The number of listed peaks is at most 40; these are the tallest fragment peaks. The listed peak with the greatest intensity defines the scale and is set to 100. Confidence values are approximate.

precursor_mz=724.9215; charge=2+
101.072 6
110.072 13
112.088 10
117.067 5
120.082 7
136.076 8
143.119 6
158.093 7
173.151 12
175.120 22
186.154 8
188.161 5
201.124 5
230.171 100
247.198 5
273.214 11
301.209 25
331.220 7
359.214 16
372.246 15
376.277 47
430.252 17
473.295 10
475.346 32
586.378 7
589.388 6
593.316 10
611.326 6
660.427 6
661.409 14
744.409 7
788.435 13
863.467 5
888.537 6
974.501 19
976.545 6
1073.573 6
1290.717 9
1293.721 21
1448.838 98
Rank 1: (+229.16)-AATLSDADVK(+229.16) (0.99)
PTMs: a TMT 6/10/11-plex tag on the N-terminus and a TMT 6/10/11-plex tag on K10; Chemical formula: C57[13C]8H111N13[15N]2O21; Calculated mass: 1447.8288 Da; Intensity explained: 64%; Backbone bonds with an ion: 7 of 9; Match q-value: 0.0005; Observed mass: 1447.828 Da; Residues the ladder does not order: S5-D6, A7-D8
Fragment assignments:
mz,ion
230.171,tag ion
273.214,a1
301.209,b1
372.246,b2
376.277,y1
473.295,b3
475.346,y2
586.378,b4
661.409,y4
788.435,b6
863.467,y6
974.501,b8
976.545,y7
1073.573,b9
1448.838,prec

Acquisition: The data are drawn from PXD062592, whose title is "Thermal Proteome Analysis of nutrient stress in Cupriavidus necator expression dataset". Source organism: Cupriavidus necator H16. The digesting enzyme was trypsin. Instrument used: Q Exactive. Processing: isotope clusters collapsed and converted to charge 1; other peaks left as measured.